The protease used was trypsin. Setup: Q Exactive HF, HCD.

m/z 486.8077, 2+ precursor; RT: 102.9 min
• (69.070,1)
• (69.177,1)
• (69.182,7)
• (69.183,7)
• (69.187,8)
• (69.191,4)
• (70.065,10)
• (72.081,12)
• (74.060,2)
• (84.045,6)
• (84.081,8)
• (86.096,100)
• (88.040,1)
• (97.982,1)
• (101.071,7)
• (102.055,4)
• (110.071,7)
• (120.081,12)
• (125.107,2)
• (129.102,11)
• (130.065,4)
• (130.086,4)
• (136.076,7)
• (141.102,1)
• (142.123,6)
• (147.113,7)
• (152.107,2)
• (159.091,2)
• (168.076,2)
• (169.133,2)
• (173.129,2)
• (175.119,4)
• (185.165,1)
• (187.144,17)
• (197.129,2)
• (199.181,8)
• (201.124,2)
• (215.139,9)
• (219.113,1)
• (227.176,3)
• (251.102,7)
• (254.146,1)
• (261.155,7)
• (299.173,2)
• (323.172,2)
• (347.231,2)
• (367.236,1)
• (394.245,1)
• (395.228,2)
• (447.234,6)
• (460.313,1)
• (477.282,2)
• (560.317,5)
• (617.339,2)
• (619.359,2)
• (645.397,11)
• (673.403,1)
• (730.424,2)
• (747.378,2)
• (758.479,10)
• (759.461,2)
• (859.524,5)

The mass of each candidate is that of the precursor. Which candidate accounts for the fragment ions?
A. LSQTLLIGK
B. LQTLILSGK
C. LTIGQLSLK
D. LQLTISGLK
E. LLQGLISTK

The answer is C. b and y ions that find a matching peak: 3 for A, 2 for B, 7 for C, 2 for D and 3 for E.

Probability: 0.99
Peak labels: 74.060 immonium T | 84.045 immonium Q-NH3 | 84.081 immonium K-NH3 | 86.096 immonium L/I | 101.071 immonium Q | 129.102 y1-H2O | 130.086 y1-NH3 | 147.113 y1 | 173.129 int(LS-CO) | 187.144 a2 | 197.129 b2-H2O | 201.124 int(LS) | 215.139 b2 | 347.231 y3 | 367.236 b4-H2O | 460.313 y4 | 645.397 y6 | 758.479 y7 | 859.524 y8
Likely interfering peptide: QGIILWGGK (2+), giving 261.155 y3 | 299.173 b3 | 447.234 y4 | 560.317 y5 | 673.403 y6